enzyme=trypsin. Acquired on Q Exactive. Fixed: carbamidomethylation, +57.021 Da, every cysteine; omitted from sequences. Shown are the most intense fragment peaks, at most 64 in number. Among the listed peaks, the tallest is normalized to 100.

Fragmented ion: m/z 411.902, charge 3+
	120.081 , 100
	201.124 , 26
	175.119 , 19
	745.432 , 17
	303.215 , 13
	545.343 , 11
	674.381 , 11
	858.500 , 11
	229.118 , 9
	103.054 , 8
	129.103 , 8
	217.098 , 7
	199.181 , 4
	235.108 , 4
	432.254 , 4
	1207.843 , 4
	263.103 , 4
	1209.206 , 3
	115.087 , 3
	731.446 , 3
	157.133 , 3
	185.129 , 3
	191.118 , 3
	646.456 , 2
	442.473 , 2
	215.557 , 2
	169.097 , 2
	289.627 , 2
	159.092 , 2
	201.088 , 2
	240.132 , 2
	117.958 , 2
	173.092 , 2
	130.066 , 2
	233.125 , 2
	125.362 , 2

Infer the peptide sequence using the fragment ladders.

The precursor ion at m/z 411.902 carries charge 3+, so its neutral mass is 1232.684 Da.

Start at 19.018 (water plus a proton) and follow the y series from the C-terminus:
y1 175.119: +156.101 = R
y2 303.215: +128.096 = K
y3 432.254: +129.039 = E
y4 545.343: +113.089 = L/I
y5 674.381: +129.038 = E
y6 745.432: +71.051 = A
y7 858.500: +113.068 = L/I
The gap from the last y ion to the whole peptide (MH+) is 375.19, which corresponds to a stretch of undetermined residues

Combined: {375.19}LAELEKR. These steps give only the mass of each gap. Mass does not tell L from I, so L stands for either.

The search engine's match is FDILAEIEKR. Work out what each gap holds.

375.19 Da is FDI, whose residues add up to 375.179.
Peptide mass: 1232.676 Da (calculated).

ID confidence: 99%
Peak labels:
- 120.081: immonium F
- 157.133: internal-LA-CO
- 173.092: internal-AE-CO
- 175.119: y1
- 185.129: internal-LA
- 201.088: internal-AE
- 201.124: internal-DI-CO
- 229.118: internal-DI
- 235.108: a2
- 263.103: b2
- 303.215: y2
- 432.254: y3
- 545.343: y4
- 674.381: y5
- 745.432: y6
- 858.500: y7